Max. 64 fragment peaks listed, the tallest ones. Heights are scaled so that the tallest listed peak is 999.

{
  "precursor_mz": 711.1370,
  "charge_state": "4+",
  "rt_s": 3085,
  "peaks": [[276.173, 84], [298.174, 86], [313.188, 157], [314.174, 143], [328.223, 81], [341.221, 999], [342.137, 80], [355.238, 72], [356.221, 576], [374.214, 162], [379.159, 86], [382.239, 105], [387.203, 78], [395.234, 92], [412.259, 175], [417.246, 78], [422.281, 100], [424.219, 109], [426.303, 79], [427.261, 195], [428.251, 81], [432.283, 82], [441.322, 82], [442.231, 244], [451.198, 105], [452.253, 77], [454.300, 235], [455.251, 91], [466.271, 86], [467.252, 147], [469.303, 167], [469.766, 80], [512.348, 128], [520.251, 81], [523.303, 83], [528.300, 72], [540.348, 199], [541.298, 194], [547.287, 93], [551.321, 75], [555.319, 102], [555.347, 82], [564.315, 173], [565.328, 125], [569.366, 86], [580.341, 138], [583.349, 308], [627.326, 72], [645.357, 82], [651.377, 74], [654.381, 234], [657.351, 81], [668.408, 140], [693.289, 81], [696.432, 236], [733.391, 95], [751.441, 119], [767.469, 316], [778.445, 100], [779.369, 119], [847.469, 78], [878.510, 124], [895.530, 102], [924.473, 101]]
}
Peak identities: 422.28 (y3); 551.32 (y4); 751.44 (y6); 924.47 (y15 2+); 341.22 (b3); 454.30 (b4); 583.35 (b5); 696.43 (b6); 767.47 (b7); 895.53 (b8); 276.17 (y2-H2O); 627.33 (y10-NH3 2+); 565.33 (b5-H2O); 878.51 (b8-NH3); 313.19 (IAQ internal); 314.17 (EIA internal); 355.24 (QLL internal); 356.22 (LLE internal); 412.26 (IAQV internal); 427.26 (LEIA internal); 442.23 (EIAQ internal); 469.30 (LLEI internal); 693.29 (PDEHVD internal)
Interpretation: VQLLEIAQVPDEHVDEFKSIEKFK 90%
Monoisotopic mass: 2840.4960 Da | Mass error: +8.0 ppm | Matched intensity: 53% | Bond coverage: 10 of 23 | From protein: UTP--glucose-1-phosphate uridylyltransferase (Q43772) | Protein positions: 271-294 | Protein's organism: Hordeum vulgare | Observed mass: 2840.519 Da

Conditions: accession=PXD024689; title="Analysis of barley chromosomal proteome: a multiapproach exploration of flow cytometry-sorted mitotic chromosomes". This one is from Hordeum vulgare. The protease here was trypsin. Spectra from maXis.